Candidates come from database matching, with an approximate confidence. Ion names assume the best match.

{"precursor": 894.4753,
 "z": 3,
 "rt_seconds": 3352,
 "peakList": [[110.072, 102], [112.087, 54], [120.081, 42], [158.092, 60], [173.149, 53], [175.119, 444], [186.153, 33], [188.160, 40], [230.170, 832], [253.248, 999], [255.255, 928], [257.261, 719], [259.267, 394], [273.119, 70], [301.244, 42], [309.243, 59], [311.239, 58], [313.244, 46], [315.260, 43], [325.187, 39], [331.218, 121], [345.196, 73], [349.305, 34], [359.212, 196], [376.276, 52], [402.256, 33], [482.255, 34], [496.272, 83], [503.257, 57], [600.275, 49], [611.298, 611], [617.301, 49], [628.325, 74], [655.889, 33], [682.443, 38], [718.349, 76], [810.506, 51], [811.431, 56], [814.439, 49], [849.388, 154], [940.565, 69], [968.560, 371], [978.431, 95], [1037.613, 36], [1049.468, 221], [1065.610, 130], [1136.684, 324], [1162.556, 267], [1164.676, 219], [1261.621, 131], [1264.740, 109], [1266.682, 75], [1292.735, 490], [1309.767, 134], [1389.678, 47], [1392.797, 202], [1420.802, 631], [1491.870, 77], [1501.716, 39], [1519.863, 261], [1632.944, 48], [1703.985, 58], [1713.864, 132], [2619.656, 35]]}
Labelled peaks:
y1	175.119
y5	503.257
y6	617.301
y7	718.349
y8	849.388
y9	978.431
y10	1049.468
y11	1162.556
y12	1261.621
y13	1389.678
y16	1713.864
b1	345.196
b2	482.255
b3	611.298
b4	968.560
b5	1065.610
b6	1164.676
b7	1292.735
b8	1420.802
b9	1519.863
b10	1632.944
b11	1703.985
y1-17	158.092
y2-17	273.119
y6-17	600.275
a4	940.565
a5	1037.613
a6	1136.684
a7	1264.740
a8	1392.797
a9	1491.870
int. PVQ	325.187
int. K[TMT6plex]PVQ	682.443
imm. H	110.072
imm. R-17	112.087
tag ion	230.170
Candidates, best first:
#1 [TMT6plex]-DHEK[TMT6plex]PVQQVIAEMTNGGVDR | 0.80
#2 [TMT6plex]-EHDK[TMT6plex]PVQQVIAEMTNGGVDR | 0.10
Another sequence also explains some of the peaks.

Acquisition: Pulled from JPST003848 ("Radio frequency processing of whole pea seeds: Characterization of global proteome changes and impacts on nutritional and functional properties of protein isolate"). Sample: Lathyrus oleraceus subsp. oleraceus. Sample conditions: material: seed protein isolate. Digestion enzyme: trypsin. Measurements were performed with Q Exactive as the instrument.